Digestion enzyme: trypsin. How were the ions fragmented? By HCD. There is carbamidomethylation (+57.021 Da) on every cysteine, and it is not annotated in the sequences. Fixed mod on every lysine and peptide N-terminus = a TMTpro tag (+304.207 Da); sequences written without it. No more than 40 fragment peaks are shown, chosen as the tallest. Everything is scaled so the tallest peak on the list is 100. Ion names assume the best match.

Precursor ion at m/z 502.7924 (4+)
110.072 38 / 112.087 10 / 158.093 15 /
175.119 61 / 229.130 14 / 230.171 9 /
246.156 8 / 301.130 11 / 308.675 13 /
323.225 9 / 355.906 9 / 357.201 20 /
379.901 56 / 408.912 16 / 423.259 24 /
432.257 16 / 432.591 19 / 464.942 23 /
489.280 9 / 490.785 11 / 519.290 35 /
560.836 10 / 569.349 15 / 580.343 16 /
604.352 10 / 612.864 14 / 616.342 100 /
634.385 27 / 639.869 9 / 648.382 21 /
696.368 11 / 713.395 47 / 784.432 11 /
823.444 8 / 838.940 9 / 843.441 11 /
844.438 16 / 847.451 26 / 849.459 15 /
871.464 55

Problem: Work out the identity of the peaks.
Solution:
  112.087 imm(R-NH3)
  158.093 y1-NH3
  175.119 y1
  229.130 y2-NH3
  246.156 y2
  308.675 y6++
  357.201 y7++
  379.901 b4+++
  408.912 b5+++
  432.257 y4
  432.591 b6+++
  464.942 b7+++
  519.290 y5
  560.836 b4-NH3++
  569.349 b4++
  604.352 b5-NH3++
  612.864 b5++
  616.342 y6
  639.869 b6-NH3++
  648.382 b6++
  696.368 y7-NH3
  713.395 y7
  784.432 y8
  871.464 y9

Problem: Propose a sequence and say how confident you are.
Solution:
- KREDSAPPSSVAR	0.99